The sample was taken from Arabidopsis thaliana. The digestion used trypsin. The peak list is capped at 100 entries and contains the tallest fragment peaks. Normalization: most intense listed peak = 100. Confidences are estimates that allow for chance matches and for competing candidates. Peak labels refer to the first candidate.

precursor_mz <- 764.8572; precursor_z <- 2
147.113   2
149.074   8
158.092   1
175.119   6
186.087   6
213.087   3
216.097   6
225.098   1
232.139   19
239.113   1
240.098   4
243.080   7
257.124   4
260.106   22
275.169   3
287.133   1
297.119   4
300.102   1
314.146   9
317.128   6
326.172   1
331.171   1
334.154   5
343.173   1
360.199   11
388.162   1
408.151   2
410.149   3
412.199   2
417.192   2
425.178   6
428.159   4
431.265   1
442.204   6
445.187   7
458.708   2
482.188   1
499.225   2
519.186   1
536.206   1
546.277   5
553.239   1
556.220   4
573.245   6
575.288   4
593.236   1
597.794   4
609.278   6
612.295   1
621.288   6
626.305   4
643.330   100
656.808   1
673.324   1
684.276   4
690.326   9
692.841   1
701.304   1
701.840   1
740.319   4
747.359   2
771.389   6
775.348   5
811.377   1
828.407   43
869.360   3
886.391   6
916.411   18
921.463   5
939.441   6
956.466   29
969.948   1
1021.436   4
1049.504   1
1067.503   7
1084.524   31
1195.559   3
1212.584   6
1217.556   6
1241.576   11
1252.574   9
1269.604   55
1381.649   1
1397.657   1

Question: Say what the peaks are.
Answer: 175.12: y(1) | 232.14: y(2) | 360.20: y(3) | 546.28: y(4) | 643.33: y(5) | 771.39: y(6) | 828.41: y(7) | 956.47: y(8) | 1084.52: y(9) | 1212.58: y(10) | 1269.60: y(11) | 1397.66: y(12) | 260.11: b(2) | 317.13: b(3) | 445.19: b(4) | 573.25: b(5) | 701.30: b(6) | 886.39: b(8) | 158.09: y(1)-NH3 | 343.17: y(3)-NH3 | 626.31: y(5)-NH3 | 811.38: y(7)-NH3 | 939.44: y(8)-NH3 | 1067.50: y(9)-NH3 | 1195.56: y(10)-NH3 | 1252.57: y(11)-NH3 | 243.08: b(2)-NH3 | 300.10: b(3)-NH3 | 428.16: b(4)-NH3 | 556.22: b(5)-NH3 | 684.28: b(6)-NH3 | 740.32: b(7)-H2O | 869.36: b(8)-NH3 | 417.19: a(4) | 186.09: internal QG | 257.12: internal QQ | 314.15: internal QGQ | 412.20: internal QPW | 442.20: internal QGQQ

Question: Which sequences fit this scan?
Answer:
- MQGQQQGQPWQGR (confident, 99%)

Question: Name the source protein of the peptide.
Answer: 12S seed storage protein CRC (CRC, Q96318), residues 123 to 135; number of other genes with the same peptide: 2.